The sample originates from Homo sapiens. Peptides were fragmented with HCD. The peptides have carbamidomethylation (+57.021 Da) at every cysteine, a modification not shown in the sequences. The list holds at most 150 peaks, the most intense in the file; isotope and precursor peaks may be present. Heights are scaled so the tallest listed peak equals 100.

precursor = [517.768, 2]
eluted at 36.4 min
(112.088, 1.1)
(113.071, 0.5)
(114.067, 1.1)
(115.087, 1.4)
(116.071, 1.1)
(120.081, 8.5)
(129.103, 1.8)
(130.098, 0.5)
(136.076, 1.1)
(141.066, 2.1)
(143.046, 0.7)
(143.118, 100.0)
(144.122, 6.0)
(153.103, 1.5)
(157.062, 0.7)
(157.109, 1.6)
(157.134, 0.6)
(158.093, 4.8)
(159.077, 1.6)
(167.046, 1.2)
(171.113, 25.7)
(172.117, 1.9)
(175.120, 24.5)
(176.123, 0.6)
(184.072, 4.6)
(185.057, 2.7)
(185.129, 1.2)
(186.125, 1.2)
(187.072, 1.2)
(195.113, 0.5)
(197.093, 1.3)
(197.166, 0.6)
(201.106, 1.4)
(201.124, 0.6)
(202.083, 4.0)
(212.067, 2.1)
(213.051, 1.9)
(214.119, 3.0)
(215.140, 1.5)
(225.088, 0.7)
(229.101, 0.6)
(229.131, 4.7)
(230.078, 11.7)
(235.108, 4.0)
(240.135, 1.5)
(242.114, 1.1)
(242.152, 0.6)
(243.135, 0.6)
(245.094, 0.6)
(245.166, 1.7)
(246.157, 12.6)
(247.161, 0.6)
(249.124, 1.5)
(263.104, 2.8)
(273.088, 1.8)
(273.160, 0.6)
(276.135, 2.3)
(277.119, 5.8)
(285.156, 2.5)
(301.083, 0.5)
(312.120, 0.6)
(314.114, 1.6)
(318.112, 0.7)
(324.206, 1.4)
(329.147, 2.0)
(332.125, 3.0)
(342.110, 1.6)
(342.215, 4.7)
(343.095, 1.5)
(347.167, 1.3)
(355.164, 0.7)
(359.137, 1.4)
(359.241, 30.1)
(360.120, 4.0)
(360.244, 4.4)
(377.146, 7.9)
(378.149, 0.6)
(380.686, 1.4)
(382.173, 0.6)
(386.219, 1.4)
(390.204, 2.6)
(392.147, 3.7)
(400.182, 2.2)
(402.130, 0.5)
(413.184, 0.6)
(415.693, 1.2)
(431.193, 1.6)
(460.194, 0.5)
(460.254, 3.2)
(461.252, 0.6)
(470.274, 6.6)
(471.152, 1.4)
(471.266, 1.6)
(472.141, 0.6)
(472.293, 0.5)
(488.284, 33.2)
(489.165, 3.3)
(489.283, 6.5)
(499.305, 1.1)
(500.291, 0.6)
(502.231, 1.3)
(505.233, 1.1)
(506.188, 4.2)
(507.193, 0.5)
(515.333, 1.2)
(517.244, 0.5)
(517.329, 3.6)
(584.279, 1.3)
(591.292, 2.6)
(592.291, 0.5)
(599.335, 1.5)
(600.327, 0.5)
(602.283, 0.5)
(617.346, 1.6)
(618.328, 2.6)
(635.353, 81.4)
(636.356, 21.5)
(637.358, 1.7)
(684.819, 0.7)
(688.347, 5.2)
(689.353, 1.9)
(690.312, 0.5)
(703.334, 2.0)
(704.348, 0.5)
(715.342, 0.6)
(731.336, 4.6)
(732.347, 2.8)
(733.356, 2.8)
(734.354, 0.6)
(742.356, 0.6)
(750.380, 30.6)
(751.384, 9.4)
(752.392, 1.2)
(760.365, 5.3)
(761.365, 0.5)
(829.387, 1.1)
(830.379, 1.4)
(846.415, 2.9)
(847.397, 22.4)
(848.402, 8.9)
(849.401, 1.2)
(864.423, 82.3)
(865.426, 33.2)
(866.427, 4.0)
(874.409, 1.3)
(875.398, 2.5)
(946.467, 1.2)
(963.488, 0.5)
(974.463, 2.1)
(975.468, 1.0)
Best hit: AVNDFELAR
Match probability: 99%
PTMs: none | Bond coverage: 8 of 8 | Protein's organism: Homo sapiens | Observed mass: 1033.521 Da | Order taken from the database: none
Peaks accounted for:
  112.09 immonium R-NH3
  120.08 immonium F
  143.12 a2
  144.12 a2 isotope
  153.10 b2-H2O
  157.11 y1-H2O
  157.13 int. LA-CO
  158.09 y1-NH3
  171.11 b2
  172.12 b2 isotope
  175.12 y1
  176.12 y1 isotope
  185.13 int. LA
  186.13 int. VN-CO
  202.08 int. ND-CO
  214.12 int. VN
  215.14 int. EL-CO
  229.13 y2-NH3
  230.08 int. ND
  235.11 int. DF-CO
  243.14 int. EL
  246.16 y2
  247.16 y2 isotope
  249.12 int. FE-CO
  263.10 int. DF
  277.12 int. FE
  285.16 b3
  329.15 int. VND
  342.22 y3-NH3
  359.24 y3
  360.24 y3 isotope
  377.15 int. NDF
  378.15 int. NDF isotope
  382.17 b4-H2O
  390.20 int. FEL
  392.15 int. DFE
  400.18 b4
  470.27 y4-H2O
  488.28 y4
  505.23 int. DFEL
  506.19 int. NDFE
  507.19 int. NDFE isotope
  617.35 y5-H2O
  618.33 y5-NH3
  635.35 y5
  636.36 y5 isotope
  637.36 y5 2nd isotope
  733.36 y6-NH3
  734.35 y6-NH3 isotope
  750.38 y6
  751.38 y6 isotope
  752.39 y6 2nd isotope
  846.42 y7-H2O
  847.40 y7-NH3
  848.40 y7-NH3 isotope
  849.40 y7-NH3 2nd isotope
  864.42 y7
  865.43 y7 isotope
  866.43 y7 2nd isotope
  946.47 y8-NH3
  963.49 y8